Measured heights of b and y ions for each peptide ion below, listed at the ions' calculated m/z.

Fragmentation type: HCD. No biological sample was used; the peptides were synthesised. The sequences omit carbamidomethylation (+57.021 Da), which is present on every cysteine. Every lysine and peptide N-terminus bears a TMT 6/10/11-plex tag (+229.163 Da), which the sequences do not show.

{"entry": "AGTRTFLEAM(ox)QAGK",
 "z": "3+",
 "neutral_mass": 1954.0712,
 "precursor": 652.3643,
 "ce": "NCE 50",
 "ions": {"120.081": [1.000, "imm F"],"301.207": [0.300, "b1"],"308.192": [0.180, "b4²⁺"],"316.700": [0.040, "y4²⁺"],"358.229": [0.220, "b2"],"358.716": [0.090, "b5²⁺"],"376.276": [0.430, "y1"],"432.250": [0.120, "b6²⁺"],"433.297": [0.780, "y2"],"459.276": [0.320, "b3"],"488.793": [0.180, "b7²⁺"],"504.334": [0.610, "y3"],"553.314": [0.410, "b8²⁺"],"588.832": [0.110, "b9²⁺"],"615.378": [0.340, "b4"],"632.393": [0.170, "y4"],"716.425": [0.060, "b5"],"863.494": [0.070, "b6"],"976.578": [0.040, "b7"],"1105.620": [0.260, "b8"],"1176.657": [0.080, "b9"]}}

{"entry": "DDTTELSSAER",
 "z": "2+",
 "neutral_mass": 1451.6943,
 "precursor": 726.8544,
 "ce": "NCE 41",
 "ions": {"175.119": [1.000, "y1"],"304.162": [0.060, "y2"],"345.197": [0.540, "b1"],"375.199": [0.080, "y3"],"460.224": [0.450, "b2"],"462.231": [0.090, "y4"],"549.263": [0.110, "y5"],"561.272": [0.140, "b3"],"791.362": [0.820, "b5"],"892.437": [0.120, "y8"],"904.446": [0.160, "b6"],"991.478": [0.100, "b7"],"993.485": [0.440, "y9"],"1078.510": [0.090, "b8"],"1108.512": [0.330, "y10"],"1149.547": [0.030, "b9"],"1278.590": [0.110, "b10"]}}

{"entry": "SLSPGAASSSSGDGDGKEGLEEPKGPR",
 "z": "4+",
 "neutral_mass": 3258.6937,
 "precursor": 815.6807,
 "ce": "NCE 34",
 "ions": {"175.119": [0.030, "y1"],"272.172": [0.020, "y2"],"317.202": [0.100, "b1"],"329.193": [0.040, "y3"],"392.256": [0.210, "y5²⁺"],"430.286": [0.140, "b2"],"456.777": [0.130, "y6²⁺"],"517.318": [0.380, "b3"],"585.677": [0.350, "y12³⁺"],"606.351": [0.090, "y9²⁺"],"643.026": [0.330, "y14³⁺"],"670.872": [0.020, "y10²⁺"],"671.393": [0.300, "b5"],"681.369": [0.020, "y15³⁺"],"700.376": [0.020, "y16³⁺"],"729.387": [0.040, "y17³⁺"],"742.430": [0.280, "b6"],"758.397": [0.050, "y18³⁺"],"783.504": [0.120, "y5"],"787.408": [0.050, "y19³⁺"],"813.467": [0.140, "b7"],"816.419": [1.000, "y20³⁺"],"840.098": [0.050, "y21³⁺"],"849.501": [0.010, "y11²⁺"],"863.777": [0.020, "y22³⁺"],"878.012": [0.220, "y12²⁺"],"882.784": [0.010, "y23³⁺"],"900.499": [0.060, "b8"],"912.546": [0.040, "y6"],"915.135": [0.130, "y24³⁺"],"935.525": [0.020, "y13²⁺"],"944.146": [0.030, "y25³⁺"],"960.489": [0.010, "b17²⁺"],"964.036": [0.160, "y14²⁺"],"981.840": [0.010, "y26³⁺"],"987.531": [0.030, "b9"],"1021.550": [0.050, "y15²⁺"],"1025.010": [0.030, "b18²⁺"],"1029.201": [0.040, "b26³⁺"],"1041.589": [0.040, "y7"],"1050.060": [0.110, "y16²⁺"],"1074.563": [0.020, "b10"],"1093.576": [0.120, "y17²⁺"],"1137.092": [0.100, "y18²⁺"],"1161.595": [0.020, "b11"],"1174.584": [0.030, "b21²⁺"],"1180.608": [0.090, "y19²⁺"],"1211.695": [0.050, "y9"],"1224.124": [0.090, "y20²⁺"],"1239.106": [0.030, "b22²⁺"],"1259.643": [0.040, "y21²⁺"],"1295.161": [0.020, "y22²⁺"],"1323.672": [0.020, "y23²⁺"],"1333.643": [0.100, "b13"],"1340.737": [0.020, "y10"],"1372.199": [0.020, "y24²⁺"],"1505.692": [0.070, "b15"]}}

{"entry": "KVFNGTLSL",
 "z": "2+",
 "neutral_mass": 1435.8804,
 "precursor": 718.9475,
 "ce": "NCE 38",
 "ions": {"132.102": [0.040, "y1"],"219.134": [0.150, "y2"],"332.218": [0.010, "y3"],"474.308": [0.190, "b4²⁺"],"502.818": [0.410, "b5²⁺"],"553.342": [1.000, "b6²⁺"],"587.428": [0.110, "b1"],"609.884": [0.330, "b7²⁺"],"653.400": [0.220, "b8²⁺"],"833.565": [0.030, "b3"],"947.608": [0.040, "b4"],"1004.629": [0.040, "b5"],"1105.677": [0.050, "b6"],"1218.761": [0.010, "b7"]}}

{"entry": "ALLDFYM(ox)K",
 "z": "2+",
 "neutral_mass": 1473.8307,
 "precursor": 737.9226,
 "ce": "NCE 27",
 "ions": {"301.207": [0.280, "b1"],"376.276": [0.180, "y1"],"414.291": [0.330, "b2"],"523.311": [0.110, "y2"],"527.375": [0.330, "b3"],"642.402": [1.000, "b4"],"686.374": [0.130, "y3"],"789.471": [0.150, "b5"],"833.443": [0.590, "y4"],"948.470": [0.180, "y5"],"952.534": [0.140, "b6"],"1061.554": [0.150, "y6"],"1099.570": [0.050, "b7"],"1174.638": [0.130, "y7"]}}

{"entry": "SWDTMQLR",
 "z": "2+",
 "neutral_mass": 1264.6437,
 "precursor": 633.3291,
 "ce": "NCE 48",
 "ions": {"175.119": [0.850, "y1"],"288.203": [0.140, "y2"],"317.202": [0.340, "b1"],"416.262": [0.060, "y3"],"503.282": [0.120, "b2"],"547.302": [0.060, "y4"],"618.308": [1.000, "b3"],"648.350": [0.330, "y5"],"719.356": [0.370, "b4"],"763.377": [0.050, "y6"],"850.397": [0.060, "b5"],"949.456": [0.010, "y7"],"1091.539": [0.020, "b7"]}}

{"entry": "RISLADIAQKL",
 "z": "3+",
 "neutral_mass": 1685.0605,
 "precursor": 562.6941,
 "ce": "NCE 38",
 "ions": {"132.102": [0.020, "y1"],"293.697": [0.020, "b3²⁺"],"350.239": [0.010, "b4²⁺"],"385.758": [0.030, "b5²⁺"],"443.271": [1.000, "b6²⁺"],"489.360": [0.180, "y2"],"499.813": [0.120, "b7²⁺"],"535.332": [0.130, "b8²⁺"],"599.361": [0.060, "b9²⁺"],"617.418": [0.160, "y3"],"688.456": [0.200, "y4"],"770.509": [0.010, "b5"],"801.540": [0.090, "y5"],"885.536": [0.100, "b6"],"916.567": [0.020, "y6"],"998.620": [0.020, "b7"],"1069.657": [0.030, "b8"]}}

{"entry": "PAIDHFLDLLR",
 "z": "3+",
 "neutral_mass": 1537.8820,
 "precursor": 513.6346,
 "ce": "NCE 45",
 "ions": {"175.119": [0.372, "y1"],"288.203": [0.047, "y2"],"327.223": [0.012, "b1"],"382.219": [0.186, "b5²⁺"],"398.260": [0.419, "b2"],"401.287": [0.407, "y3"],"455.753": [0.012, "b6²⁺"],"511.344": [0.186, "b3"],"516.314": [0.151, "y4"],"569.808": [0.035, "b8²⁺"],"626.371": [1.000, "b4"],"629.398": [0.244, "y5"],"763.430": [0.047, "b5"],"776.466": [0.174, "y6"],"913.525": [0.035, "y7"],"1028.552": [0.012, "y8"]}}

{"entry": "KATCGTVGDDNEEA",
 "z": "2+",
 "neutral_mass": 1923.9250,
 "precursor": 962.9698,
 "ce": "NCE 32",
 "ions": {"219.098": [0.030, "y2"],"348.140": [0.020, "y3"],"587.428": [0.180, "b1"],"588.844": [0.450, "b7²⁺"],"617.355": [0.130, "b8²⁺"],"658.465": [0.090, "b2"],"674.868": [0.830, "b9²⁺"],"732.382": [1.000, "b10²⁺"],"749.258": [0.040, "y7"],"759.513": [0.080, "b3"],"789.403": [0.650, "b11²⁺"],"848.327": [0.030, "y8"],"853.925": [0.910, "b12²⁺"],"918.446": [0.800, "b13²⁺"],"919.544": [0.040, "b4"],"976.565": [0.070, "b5"],"1077.613": [0.210, "b6"],"1176.681": [0.230, "b7"],"1233.703": [0.070, "b8"],"1348.729": [0.060, "b9"],"1463.756": [0.070, "b10"]}}

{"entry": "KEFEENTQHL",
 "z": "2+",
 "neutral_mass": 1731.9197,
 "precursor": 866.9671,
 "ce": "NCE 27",
 "ions": {"269.161": [0.480, "y2"],"397.219": [0.040, "y3"],"498.267": [0.030, "y4"],"561.316": [0.020, "b5²⁺"],"587.428": [0.040, "b1"],"612.310": [0.050, "y5"],"618.337": [0.040, "b6²⁺"],"668.861": [0.070, "b7²⁺"],"716.471": [0.040, "b2"],"732.890": [0.510, "b8²⁺"],"741.353": [0.050, "y6"],"801.420": [1.000, "b9²⁺"],"992.582": [0.050, "b4"],"1121.624": [0.040, "b5"],"1235.667": [0.050, "b6"],"1336.715": [0.080, "b7"],"1464.773": [0.180, "b8"]}}

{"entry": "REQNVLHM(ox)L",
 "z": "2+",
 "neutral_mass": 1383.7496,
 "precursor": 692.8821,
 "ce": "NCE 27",
 "ions": {"279.137": [0.170, "y2"],"386.271": [0.040, "b1"],"416.196": [0.340, "y3"],"428.746": [0.030, "b5²⁺"],"485.288": [0.100, "b6²⁺"],"515.314": [0.030, "b2"],"529.280": [0.090, "y4"],"553.817": [1.000, "b7²⁺"],"627.335": [0.730, "b8²⁺"],"628.349": [0.030, "y5"],"643.372": [0.040, "b3"],"742.392": [0.020, "y6"],"757.415": [0.030, "b4"],"856.484": [0.110, "b5"],"870.450": [0.020, "y7"],"969.568": [0.280, "b6"],"1106.627": [0.100, "b7"]}}

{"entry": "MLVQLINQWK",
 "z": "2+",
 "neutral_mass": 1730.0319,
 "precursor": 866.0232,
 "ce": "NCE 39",
 "ions": {"361.211": [1.000, "b1"],"376.276": [0.670, "y1"],"474.295": [0.930, "b2"],"562.355": [0.440, "y2"],"573.363": [0.600, "b3"],"690.414": [0.160, "y3"],"701.422": [0.600, "b4"],"804.457": [0.330, "y4"],"814.506": [0.380, "b5"],"917.541": [0.160, "y5"],"927.590": [0.140, "b6"],"1030.625": [0.110, "y6"],"1041.633": [0.070, "b7"],"1158.683": [0.100, "y7"],"1169.691": [0.060, "b8"],"1257.752": [0.060, "y8"],"1370.836": [0.050, "y9"]}}